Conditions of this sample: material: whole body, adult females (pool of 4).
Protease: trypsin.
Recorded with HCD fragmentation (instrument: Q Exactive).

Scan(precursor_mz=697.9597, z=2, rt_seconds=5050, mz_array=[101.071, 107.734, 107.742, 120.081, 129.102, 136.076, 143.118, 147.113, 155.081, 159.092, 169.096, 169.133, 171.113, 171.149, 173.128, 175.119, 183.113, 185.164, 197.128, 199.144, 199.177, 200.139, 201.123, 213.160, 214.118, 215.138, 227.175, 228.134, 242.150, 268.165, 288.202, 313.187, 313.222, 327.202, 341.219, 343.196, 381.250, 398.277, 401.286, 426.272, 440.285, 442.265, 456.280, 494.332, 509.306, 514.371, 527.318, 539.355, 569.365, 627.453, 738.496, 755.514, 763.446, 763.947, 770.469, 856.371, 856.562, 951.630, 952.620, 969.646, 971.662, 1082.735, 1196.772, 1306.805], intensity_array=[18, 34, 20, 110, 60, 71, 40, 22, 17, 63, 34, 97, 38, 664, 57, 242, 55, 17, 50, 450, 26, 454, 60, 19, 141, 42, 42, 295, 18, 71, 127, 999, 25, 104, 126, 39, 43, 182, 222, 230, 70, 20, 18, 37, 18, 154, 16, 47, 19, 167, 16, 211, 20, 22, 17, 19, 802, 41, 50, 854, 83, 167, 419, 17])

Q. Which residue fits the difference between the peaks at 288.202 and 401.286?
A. Taking the difference yields 113.084, in agreement with leucine or isoleucine (L/I), residue mass 113.084.

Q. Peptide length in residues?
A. Peptide length = 12 residues.

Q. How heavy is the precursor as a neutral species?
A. Subtract 1.00728 from the m/z and multiply the result by 2: 1393.905 Da.

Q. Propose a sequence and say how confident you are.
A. VVNILTQLLLLR - 0.99

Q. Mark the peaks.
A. 175.12 [y1], 288.20 [y2], 401.29 [y3], 514.37 [y4], 627.45 [y5], 755.51 [y6], 856.56 [y7], 969.65 [y8], 1082.74 [y9], 1196.77 [y10], 199.14 [b2], 313.19 [b3], 426.27 [b4], 539.36 [b5], 951.63 [y8-H2O], 952.62 [y8-NH3], 171.15 [a2], 398.28 [a4], 197.13 [LT-H2O internal], 200.14 [NI-CO internal], 214.12 [VN internal], 215.14 [LT internal], 227.18 [IL internal], 228.13 [NI internal], 242.15 [QL internal], 327.20 [VNI internal], 341.22 [NIL internal], 343.20 [LTQ internal], 440.29 [VNIL internal], 442.27 [NILT internal], 456.28 [ILTQ internal], 101.07 [immonium Q]

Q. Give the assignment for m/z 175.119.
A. The peak at m/z 175.119 belongs to y1, i.e. the last residue (R), charge 1+.

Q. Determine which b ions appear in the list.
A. b2, b3, b4 and b5.

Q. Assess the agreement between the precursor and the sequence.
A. Calc. m/z 697.9583, error +2.0 ppm.

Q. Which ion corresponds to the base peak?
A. Peak at m/z 313.187, assigned b3: the first 3 residues (VVN), charge 1+.